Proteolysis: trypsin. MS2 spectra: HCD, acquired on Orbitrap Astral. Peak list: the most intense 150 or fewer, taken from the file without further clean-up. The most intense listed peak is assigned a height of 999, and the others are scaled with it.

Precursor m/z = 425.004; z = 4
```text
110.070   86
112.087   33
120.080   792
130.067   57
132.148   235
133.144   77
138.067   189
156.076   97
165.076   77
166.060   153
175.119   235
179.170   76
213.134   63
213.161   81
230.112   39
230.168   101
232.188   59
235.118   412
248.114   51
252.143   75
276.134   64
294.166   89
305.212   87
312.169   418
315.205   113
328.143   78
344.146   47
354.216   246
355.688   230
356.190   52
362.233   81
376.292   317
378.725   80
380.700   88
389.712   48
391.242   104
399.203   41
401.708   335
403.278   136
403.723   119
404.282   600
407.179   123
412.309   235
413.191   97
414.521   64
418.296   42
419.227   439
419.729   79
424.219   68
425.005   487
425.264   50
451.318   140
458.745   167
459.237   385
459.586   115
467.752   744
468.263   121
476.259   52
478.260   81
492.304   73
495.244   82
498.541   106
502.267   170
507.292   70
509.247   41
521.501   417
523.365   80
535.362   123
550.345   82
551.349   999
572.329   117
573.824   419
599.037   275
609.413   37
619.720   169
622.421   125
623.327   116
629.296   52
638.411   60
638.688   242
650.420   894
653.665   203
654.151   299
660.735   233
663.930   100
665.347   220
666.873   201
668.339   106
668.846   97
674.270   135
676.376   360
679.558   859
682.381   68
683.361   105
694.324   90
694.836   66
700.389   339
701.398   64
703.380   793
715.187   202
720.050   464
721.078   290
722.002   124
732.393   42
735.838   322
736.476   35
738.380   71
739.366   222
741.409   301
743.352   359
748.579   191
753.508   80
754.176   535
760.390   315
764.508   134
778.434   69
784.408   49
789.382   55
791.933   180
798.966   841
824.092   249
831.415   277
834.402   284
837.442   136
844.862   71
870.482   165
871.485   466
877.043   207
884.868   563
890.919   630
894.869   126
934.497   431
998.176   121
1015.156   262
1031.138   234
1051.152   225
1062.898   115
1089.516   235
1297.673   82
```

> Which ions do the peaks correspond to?
  175.119 y1
  213.134 y3^2+
  572.329 y4
  700.389 y5
  837.442 y6
  419.227 y6^2+
  934.497 y7
  467.752 y7^2+
  312.169 y7^3+
  573.824 y9^2+
  404.282 b1
  551.349 b2
  650.420 b3
  294.166 y2-H2O
  683.361 y5-NH3
  459.237 y7-NH3^2+
  376.292 a1
  622.421 a3
  425.005 parent^4+
  413.191 HQF internal
  476.259 IPHQ internal
  623.327 PHQFI internal
  760.390 PHQFIH internal
  110.070 immonium H
  112.087 immonium R-NH3
  120.080 immonium F
  305.212 tag ion
  132.148 reporter
  133.144 reporter
  419.729 y6^2+ M+1
  701.398 y5 M+1

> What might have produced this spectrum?
- (tmtpro)-VFVIPHQFIHR [0.99]

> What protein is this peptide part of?
Glycerol-3-phosphate dehydrogenase 1-like protein (GPD1L, Q8N335), residues 92 to 102.